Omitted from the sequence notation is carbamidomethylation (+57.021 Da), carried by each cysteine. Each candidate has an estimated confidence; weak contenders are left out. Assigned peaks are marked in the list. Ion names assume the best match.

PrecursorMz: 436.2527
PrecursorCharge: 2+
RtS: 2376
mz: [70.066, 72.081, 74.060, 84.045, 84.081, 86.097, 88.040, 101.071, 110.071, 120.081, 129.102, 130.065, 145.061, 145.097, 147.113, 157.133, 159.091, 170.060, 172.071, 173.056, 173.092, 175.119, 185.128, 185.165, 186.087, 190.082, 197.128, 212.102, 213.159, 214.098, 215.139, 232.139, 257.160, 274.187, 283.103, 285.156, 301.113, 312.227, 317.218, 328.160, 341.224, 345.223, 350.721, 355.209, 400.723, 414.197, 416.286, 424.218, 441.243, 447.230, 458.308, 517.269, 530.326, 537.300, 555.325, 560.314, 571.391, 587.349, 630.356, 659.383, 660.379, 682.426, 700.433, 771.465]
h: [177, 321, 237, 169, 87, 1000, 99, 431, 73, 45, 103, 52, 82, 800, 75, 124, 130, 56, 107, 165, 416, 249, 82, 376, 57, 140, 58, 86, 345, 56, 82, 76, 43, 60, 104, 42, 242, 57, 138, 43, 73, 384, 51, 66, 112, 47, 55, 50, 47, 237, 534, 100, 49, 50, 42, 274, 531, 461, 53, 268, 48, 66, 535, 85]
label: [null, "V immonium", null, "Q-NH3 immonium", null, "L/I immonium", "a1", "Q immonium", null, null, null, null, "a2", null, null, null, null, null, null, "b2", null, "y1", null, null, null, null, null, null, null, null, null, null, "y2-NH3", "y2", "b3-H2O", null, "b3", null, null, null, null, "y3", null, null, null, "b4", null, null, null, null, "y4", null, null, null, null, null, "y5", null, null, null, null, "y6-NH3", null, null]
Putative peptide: DGQLIAVR, very high, 99%
Modified residues: none
Bonds covered: 6 of 7
Protein match: Rv2175c C-terminal domain-containing protein (RAM_11805, A0A9R0NUI0)
Taxon: Amycolatopsis mediterranei
Likely also present: TALGNVGIK, charge 2, m/z 436.76; its peaks: y1 147.11, b2 173.09, y3 317.22, y4 416.29, y5 530.33, y6 587.35, y7 700.43, y8 771.47

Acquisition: The material is from Amycolatopsis mediterranei S699. Proteome profiling compares wild type Amycolatopsis mediterranei S699 with the mutant DCO#34, which produces 24-desmethylrifamycin B, at 42 h and 96 h of growth to study how rifamycin and its analog are made. A strain that does not produce the analog serves as negative control. Conditions of this sample: material: cells. Digestion of the proteins employed trypsin. The mass spectrometer used for acquisition was Q Exactive.